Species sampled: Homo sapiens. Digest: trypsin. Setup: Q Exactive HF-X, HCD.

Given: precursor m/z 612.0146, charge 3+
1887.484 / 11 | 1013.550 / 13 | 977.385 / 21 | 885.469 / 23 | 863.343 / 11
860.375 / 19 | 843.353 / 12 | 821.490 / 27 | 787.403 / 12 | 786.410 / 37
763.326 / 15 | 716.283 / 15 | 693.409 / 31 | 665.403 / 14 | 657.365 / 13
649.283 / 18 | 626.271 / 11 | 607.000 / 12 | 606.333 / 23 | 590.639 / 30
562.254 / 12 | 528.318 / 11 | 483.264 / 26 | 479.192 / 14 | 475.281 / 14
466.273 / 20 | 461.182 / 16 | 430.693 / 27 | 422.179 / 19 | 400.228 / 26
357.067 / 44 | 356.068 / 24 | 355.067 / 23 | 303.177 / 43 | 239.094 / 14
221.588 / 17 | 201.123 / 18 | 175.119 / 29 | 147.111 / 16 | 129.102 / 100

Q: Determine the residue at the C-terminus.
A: R (arginine).

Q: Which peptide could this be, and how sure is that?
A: RPSAAPIKQVEEKPQR - 99%

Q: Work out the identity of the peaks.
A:
  175.119 y(1)+
  303.177 y(2)+
  400.228 y(3)+
  528.318 y(4)+
  657.365 y(5)+
  786.410 y(6)+
  885.469 y(7)+
  1013.550 y(8)+
  483.264 b(5)+
  693.409 b(7)+
  821.490 b(8)+
  475.281 b(9)++
  466.273 b(9)-H2O++
  665.403 a(7)+
  606.333 parent-NH3+++

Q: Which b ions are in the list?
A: b5, b7, b8 and b9.

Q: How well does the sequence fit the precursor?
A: m/z (calc) = 612.0146; error = -0.1 ppm.

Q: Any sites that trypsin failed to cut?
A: Cleavage did not occur after K8; the total is 1.

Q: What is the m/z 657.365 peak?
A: The peak at m/z 657.365 is assigned to y(5)+, which represents the last 5 residues (EKPQR), charge 1+.